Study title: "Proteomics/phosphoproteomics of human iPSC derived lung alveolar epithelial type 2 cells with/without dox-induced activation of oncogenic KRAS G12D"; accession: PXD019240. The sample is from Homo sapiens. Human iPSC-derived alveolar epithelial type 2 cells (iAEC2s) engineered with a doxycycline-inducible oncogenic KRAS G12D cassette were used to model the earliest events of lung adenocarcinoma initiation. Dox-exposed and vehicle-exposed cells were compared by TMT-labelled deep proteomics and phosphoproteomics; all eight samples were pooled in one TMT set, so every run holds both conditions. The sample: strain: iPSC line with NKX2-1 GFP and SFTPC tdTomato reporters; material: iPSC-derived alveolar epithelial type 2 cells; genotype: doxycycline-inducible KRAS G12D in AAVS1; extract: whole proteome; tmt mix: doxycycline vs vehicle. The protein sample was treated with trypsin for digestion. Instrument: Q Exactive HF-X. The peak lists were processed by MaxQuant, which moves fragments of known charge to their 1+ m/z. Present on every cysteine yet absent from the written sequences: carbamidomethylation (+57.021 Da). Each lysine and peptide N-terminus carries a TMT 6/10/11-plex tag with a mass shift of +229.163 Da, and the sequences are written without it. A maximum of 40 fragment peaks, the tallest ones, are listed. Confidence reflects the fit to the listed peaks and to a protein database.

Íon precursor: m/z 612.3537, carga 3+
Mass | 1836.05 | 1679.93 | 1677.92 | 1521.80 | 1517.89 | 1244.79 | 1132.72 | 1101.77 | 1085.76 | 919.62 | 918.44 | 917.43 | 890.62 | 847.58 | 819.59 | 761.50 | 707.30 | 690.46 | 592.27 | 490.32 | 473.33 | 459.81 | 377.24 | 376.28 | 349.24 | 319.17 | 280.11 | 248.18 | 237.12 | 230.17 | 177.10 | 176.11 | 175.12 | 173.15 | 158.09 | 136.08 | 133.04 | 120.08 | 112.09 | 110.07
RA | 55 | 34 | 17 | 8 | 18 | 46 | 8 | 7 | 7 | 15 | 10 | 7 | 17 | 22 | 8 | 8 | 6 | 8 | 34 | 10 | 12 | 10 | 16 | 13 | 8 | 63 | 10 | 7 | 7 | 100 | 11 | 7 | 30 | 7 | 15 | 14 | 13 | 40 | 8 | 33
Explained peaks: 230.17 = intact tag, 319.17 = y_3, 120.08 = imm F, 592.27 = y_6, 175.12 = y_1, 847.58 = b_3, 377.24 = b_1, 158.09 = y_1-NH3, 459.81 = b_4 2+, 490.32 = b_2, 112.09 = imm R-NH3, 819.59 = a_3, 349.24 = a_1, 917.43 = y_9, 707.30 = y_7
Top hit: FLKAPLDASDSGR
Assignment confidence: very strong
Mods: only the fixed ones; Molecular formula: C76[13C]8H137N19[15N]2O24; Cleavages seen: 8 of 12